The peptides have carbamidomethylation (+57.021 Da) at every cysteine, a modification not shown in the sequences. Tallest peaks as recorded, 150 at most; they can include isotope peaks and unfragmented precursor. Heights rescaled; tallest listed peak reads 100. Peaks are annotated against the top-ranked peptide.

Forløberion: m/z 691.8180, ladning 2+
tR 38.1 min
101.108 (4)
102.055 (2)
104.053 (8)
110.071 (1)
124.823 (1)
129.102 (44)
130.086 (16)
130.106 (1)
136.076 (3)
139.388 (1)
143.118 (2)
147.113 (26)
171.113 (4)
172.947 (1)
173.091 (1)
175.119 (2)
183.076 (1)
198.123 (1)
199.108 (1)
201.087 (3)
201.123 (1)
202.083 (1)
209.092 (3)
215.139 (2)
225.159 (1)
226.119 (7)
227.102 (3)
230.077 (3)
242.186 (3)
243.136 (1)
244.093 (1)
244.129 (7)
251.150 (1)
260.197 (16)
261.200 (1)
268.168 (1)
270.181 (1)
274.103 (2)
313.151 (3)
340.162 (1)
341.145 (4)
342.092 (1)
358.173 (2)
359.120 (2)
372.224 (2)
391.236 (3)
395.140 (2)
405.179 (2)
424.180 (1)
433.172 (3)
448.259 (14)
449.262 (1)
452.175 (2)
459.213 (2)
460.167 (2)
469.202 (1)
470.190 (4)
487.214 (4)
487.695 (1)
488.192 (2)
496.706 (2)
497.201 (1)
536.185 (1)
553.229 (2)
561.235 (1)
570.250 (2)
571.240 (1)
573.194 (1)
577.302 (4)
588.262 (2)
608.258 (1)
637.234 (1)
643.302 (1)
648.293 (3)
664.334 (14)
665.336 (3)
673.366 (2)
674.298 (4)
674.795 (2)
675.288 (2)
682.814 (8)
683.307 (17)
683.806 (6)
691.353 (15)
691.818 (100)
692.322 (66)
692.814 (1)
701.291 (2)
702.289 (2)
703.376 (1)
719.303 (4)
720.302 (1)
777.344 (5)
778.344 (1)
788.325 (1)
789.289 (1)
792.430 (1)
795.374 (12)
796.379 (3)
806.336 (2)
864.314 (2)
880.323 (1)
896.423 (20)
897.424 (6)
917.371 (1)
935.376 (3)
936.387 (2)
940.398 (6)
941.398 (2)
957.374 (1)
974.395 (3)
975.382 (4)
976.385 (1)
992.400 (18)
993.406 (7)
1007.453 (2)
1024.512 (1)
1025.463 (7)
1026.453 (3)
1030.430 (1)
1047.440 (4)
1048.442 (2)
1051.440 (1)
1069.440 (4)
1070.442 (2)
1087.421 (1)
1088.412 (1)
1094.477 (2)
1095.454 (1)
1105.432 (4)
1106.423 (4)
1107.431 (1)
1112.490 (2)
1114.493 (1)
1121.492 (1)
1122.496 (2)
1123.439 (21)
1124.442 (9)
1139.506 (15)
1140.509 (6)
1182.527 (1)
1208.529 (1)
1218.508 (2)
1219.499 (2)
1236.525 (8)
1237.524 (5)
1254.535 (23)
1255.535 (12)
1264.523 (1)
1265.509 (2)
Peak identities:
ion	m/z
y1	147.113
y2	260.197
y3	391.236
y4	448.259
y5	577.302
y6	664.334
y7	795.374
y8	896.423
y9	1025.463
y10	1139.506
y11	1254.535
b2	244.129
b3	358.173
b4	487.214
b5	588.262
b6	719.303
b7	806.336
b8	935.376
b9	992.400
b9++	496.706
b10	1123.439
b11	1236.525
y1-H2O	129.102
y1-NH3	130.086
y2-H2O	242.186
y9-H2O	1007.453
y10-H2O	1121.492
b2-H2O	226.119
b2-NH3	227.102
b3-H2O	340.162
b3-NH3	341.145
b4-H2O	469.202
b4-NH3	470.190
b5-NH3	571.240
b6-H2O	701.291
b7-H2O	788.325
b8-H2O	917.371
b9-H2O	974.395
b9-H2O++	487.695
b9-NH3++	488.192
b10-H2O	1105.432
b11-H2O	1218.508
b11-NH3	1219.499
a1	101.108
a7	778.344
a11	1208.529
prec-H2O++	682.814
prec-NH3++	683.307
prec++	691.818
int. DN-CO	202.083
int. DN	230.077
int. NE	244.093
int. SEG	274.103
int. DNE	359.120
int. DNET	460.167
imm E	102.055
imm M	104.053
y1-H2O M+1	130.106
y2 M+1	261.200
y4 M+1	449.262
y6 M+1	665.336
prec-NH3++ M+1	683.806
prec++ M+1	692.322
b6 M+1	720.302
y7 M+1	796.379
y8 M+1	897.424
b8 M+1	936.387
b9 M+1	993.406
b10 M+1	1124.442
y10 M+1	1140.509
b11 M+1	1237.524
y11 M+1	1255.535
Best match: KDNETMSEGMIK
Estimated probability: 99%
Elemental formula: C55H95N15O22S2
Theoretical neutral mass: 1381.6218 Da
Mass error: -0.2 ppm
Share of listed intensity explained: 80%
From protein: Putative nitroreductase family protein (PBR_1659, D8DVQ1)
Position in protein: 226-237
Organism: Segatella baroniae
Stretches of unproven order: none

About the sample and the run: The specimen is from Segatella baroniae B14. Sample details: strain: B14; material: cells; medium: M2-B. Proteolysis: trypsin. These are HCD spectra acquired on Q Exactive HF.